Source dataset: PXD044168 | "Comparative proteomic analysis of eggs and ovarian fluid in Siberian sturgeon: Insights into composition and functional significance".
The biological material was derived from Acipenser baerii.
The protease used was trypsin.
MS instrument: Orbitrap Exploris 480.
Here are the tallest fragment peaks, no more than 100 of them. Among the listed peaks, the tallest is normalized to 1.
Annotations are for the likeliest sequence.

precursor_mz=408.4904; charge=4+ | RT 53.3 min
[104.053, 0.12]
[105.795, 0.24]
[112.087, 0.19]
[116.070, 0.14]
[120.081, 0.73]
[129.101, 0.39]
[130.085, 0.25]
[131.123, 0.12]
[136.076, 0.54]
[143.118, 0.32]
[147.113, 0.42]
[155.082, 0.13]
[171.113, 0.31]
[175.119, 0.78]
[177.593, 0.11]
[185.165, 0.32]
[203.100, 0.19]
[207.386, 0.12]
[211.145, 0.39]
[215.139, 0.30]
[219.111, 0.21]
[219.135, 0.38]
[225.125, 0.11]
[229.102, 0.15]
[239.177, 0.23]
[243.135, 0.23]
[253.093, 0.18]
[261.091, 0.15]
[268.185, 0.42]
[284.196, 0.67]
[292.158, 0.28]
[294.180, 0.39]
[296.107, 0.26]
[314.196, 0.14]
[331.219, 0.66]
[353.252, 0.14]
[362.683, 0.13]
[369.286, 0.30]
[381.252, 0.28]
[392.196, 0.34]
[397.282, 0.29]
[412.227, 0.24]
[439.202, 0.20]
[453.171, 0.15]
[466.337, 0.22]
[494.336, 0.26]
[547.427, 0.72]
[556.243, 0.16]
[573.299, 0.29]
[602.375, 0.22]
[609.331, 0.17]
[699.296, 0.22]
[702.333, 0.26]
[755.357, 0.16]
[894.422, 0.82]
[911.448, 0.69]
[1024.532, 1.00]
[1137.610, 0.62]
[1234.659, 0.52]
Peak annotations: y1+ (175.119), y2+ (331.219), y4++ (292.158), y6++ (392.196), y7+ (911.448), y8+ (1024.532), y9+ (1137.610), y10+ (1234.659), y10+++ (412.227), b2+ (171.113), b3+ (284.196), b4+ (397.282), b5+ (494.336), y2-NH3+ (314.196), y7-NH3+ (894.422), y10-NH3++ (609.331), a2+ (143.118), a4+ (369.286), a5+ (466.337), internal LP (211.145), internal HD (253.093), internal GLLP (381.252), internal AEHD (453.171), Imm-R-NH3 (112.087)
Interpretation: IGLLPLLQAEHDRR
Estimated probability: 99%
Modified residues: none; Formula: C72H123N23O20; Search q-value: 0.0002